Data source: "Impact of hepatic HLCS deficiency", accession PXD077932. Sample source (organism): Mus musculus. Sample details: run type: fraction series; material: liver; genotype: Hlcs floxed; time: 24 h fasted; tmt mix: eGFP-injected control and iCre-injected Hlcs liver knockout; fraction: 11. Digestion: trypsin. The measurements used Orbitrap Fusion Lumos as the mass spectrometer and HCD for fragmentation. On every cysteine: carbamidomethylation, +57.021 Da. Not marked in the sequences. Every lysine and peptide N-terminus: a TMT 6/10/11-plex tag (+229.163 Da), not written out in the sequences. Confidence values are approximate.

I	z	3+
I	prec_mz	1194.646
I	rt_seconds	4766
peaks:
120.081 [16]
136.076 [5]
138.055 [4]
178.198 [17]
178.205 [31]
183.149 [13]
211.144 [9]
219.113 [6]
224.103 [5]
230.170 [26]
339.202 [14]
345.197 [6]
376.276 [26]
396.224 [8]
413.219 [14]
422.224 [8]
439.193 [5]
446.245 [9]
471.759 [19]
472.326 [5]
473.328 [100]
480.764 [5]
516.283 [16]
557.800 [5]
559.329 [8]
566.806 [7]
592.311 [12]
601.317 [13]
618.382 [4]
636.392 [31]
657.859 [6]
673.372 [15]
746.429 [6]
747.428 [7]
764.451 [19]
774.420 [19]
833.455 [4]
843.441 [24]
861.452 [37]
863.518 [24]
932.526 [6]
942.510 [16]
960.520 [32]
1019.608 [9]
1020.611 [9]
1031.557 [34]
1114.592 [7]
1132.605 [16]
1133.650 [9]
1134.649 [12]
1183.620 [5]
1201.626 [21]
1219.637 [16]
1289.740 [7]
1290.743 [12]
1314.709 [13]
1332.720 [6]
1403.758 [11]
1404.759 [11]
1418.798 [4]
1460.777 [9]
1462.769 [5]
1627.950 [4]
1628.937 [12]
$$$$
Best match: DTLNTSVATSIAGFFAEPIQGVNGVVQYPK
Est. probability: 0.99
Modifications: only the fixed ones; Chemical formula: C157[13C]8H259N37[15N]2O49; Cleavages seen: 22 of 29; Source protein: Alanine--glyoxylate aminotransferase 2, mitochondrial (Agxt2, Q3UEG6); Position in protein: 270-299
Matched peaks: 120.081 (imm(F)) | 136.076 (imm(Y)) | 183.149 (int. PI-CO) | 211.144 (int. PI) | 219.113 (int. FA) | 230.170 (whole tag) | 339.202 (int. PIQ) | 345.197 (b1) | 376.276 (y1) | 396.224 (int. PIQG) | 446.245 (b2) | 473.328 (y2) | 559.329 (b3) | 618.382 (y3-H2O) | 636.392 (y3) | 673.372 (b4) | 746.429 (a5) | 747.428 (y4-NH3) | 764.451 (y4) | 774.420 (b5) | 833.455 (a6) | 843.441 (b6-H2O) | 861.452 (b6) | 863.518 (y5) | 932.526 (a7) | 942.510 (b7-H2O) | 960.520 (b7) | 1019.608 (y7) | 1020.611 (y7 isotope) | 1031.557 (b8) | 1114.592 (b9-H2O) | 1132.605 (b9) | 1133.650 (y8) | 1134.649 (y8 isotope) | 1201.626 (b10-H2O) | 1219.637 (b10) | 1289.740 (y10) | 1314.709 (b11-H2O) | 1332.720 (b11) | 1403.758 (b12) | 1404.759 (y25++) | 1460.777 (b13) | 1627.950 (y13)